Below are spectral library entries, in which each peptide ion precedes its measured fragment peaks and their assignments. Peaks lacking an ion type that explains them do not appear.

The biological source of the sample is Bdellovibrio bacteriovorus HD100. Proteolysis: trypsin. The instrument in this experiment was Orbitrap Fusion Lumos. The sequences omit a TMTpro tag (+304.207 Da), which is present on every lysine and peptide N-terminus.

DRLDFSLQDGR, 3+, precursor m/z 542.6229
175.119[0.181] (y1)
215.114[0.056] (y2-NH3)
232.140[1.000] (y2)
288.675[0.063] (b2²⁺)
305.214[0.087] (tag ion)
330.139[0.053] (y3-NH3)
402.730[0.474] (b4²⁺)
475.227[0.080] (y4)
519.780[0.090] (b6²⁺)
559.315[0.116] (b2-NH3)
576.321[0.106] (b7²⁺)
588.309[0.155] (y5)
603.814[0.178] (y10²⁺)
640.353[0.074] (b8²⁺)
675.339[0.178] (y6)
697.865[0.442] (b9²⁺)
787.424[0.169] (b4-NH3)
822.408[0.475] (y7)
937.437[0.125] (y8)
1050.522[0.074] (y9)
How sure: secure

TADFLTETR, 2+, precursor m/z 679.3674
259.140[0.055] (y2-NH3)
276.166[0.637] (y2)
305.215[0.202] (tag ion)
405.207[0.051] (y3)
406.262[0.070] (b1)
489.227[0.073] (y4-NH3)
592.325[0.472] (b3)
670.363[0.157] (prec-H2O²⁺)
739.393[0.452] (b4)
766.409[1.000] (y6)
852.482[0.230] (b5)
881.435[0.077] (y7)
935.524[0.062] (b6-H2O)
952.474[0.092] (y8)
953.527[0.095] (b6)
1064.552[0.075] (b7-H2O)
1082.568[0.133] (b7)
How sure: secure